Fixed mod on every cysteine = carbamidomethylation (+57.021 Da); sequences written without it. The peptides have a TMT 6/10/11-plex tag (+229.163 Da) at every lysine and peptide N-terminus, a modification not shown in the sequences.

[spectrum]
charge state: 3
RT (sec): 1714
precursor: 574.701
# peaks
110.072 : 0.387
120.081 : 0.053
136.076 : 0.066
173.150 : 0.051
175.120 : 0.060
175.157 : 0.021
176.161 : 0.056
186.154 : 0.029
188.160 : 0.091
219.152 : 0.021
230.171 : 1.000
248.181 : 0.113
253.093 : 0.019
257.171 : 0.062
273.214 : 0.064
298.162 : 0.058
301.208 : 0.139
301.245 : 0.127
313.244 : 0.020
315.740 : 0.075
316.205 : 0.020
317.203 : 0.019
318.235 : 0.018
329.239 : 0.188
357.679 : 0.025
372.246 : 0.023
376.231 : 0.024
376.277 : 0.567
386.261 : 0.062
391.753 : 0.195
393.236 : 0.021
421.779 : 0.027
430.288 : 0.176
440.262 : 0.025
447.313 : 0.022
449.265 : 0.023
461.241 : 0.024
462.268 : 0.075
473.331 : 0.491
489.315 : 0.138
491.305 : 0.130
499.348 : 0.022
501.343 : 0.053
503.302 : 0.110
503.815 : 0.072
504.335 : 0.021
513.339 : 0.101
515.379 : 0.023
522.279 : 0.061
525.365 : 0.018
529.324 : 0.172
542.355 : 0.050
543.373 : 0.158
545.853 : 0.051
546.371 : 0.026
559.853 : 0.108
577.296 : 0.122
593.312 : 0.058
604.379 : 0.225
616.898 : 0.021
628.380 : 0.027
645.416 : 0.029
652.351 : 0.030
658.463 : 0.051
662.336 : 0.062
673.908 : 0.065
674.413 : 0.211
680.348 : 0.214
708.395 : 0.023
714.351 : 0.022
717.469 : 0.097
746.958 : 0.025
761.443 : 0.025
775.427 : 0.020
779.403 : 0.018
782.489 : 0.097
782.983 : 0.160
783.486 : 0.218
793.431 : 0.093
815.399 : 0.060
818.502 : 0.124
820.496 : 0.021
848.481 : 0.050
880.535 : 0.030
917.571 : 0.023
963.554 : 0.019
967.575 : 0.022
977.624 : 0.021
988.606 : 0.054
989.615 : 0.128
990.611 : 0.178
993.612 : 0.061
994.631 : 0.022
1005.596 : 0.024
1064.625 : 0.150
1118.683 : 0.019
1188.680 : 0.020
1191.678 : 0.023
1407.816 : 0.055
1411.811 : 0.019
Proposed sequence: AKPSYLIDK
Assignment confidence: confident, 99%
PTMs: only the fixed ones | Intensity explained: 34% | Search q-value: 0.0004 | Organism: Homo sapiens | Precursor neutral mass: 1721.081 Da | Order not shown by the fragments: none
Assigned peaks:
136.076 imm Y
230.171 tag ion
273.214 a1
301.208 b1
376.277 y1
421.779 b4(2+)
461.241 int PSYL
491.305 y2
503.302 b5(2+)
559.853 b6(2+)
604.379 y3
658.463 b2
673.908 b8(2+)
717.469 y4
880.535 y5
967.575 y6
977.624 a5
988.606 b5-17
1005.596 b5
1064.625 y7
1118.683 b6

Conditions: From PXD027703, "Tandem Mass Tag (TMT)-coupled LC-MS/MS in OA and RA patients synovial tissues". Sample organism: Homo sapiens. Experimental condition: run type: fraction series; material: synovial tissue; mixed groups: rheumatoid arthritis pools and osteoarthritis pools; extract: high pH reversed-phase peptide fraction. Digested with trypsin. Fragmentation by HCD; spectra measured on Q Exactive.